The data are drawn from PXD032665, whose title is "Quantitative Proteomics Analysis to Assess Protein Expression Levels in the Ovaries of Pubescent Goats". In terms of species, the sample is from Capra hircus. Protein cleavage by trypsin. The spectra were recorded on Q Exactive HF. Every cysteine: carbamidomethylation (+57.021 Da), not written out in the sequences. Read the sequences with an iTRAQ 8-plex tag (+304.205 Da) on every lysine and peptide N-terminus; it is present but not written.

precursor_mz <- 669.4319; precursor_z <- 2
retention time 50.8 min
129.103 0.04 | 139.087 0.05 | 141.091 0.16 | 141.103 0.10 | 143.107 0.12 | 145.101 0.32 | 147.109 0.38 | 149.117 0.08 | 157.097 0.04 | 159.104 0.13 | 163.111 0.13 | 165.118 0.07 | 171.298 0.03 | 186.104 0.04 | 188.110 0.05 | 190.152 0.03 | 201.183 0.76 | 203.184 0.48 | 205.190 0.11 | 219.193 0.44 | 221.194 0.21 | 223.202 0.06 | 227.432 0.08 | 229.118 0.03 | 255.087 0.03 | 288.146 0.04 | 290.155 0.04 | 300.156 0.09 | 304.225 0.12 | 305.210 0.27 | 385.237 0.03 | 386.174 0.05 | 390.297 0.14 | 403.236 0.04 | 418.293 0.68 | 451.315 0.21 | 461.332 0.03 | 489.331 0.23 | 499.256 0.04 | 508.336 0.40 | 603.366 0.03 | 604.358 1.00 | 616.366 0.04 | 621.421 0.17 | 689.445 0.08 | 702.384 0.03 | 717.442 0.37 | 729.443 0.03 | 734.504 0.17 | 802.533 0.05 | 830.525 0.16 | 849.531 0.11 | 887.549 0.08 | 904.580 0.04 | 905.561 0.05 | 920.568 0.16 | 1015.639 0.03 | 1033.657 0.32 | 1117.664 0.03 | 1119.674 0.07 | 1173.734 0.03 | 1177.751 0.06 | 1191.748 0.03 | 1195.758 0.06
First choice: LADLLGK [near certain, 99%]
Mods: only the fixed ones | Calculated monoisotopic mass: 1336.8540 Da | Error: -3.5 ppm | Explained intensity: 46% | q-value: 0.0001 | Order not shown by the fragments: none
Annotation: 229.118 = DL internal; 300.156 = ADL internal; 305.210 = whole tag; 390.297 = a1; 418.293 = b1; 451.315 = y1; 461.332 = a2; 489.331 = b2; 508.336 = y2; 604.358 = b3; 621.421 = y3; 689.445 = a4; 717.442 = b4; 734.504 = y4; 802.533 = a5; 830.525 = b5; 849.531 = y5; 887.549 = b6; 920.568 = y6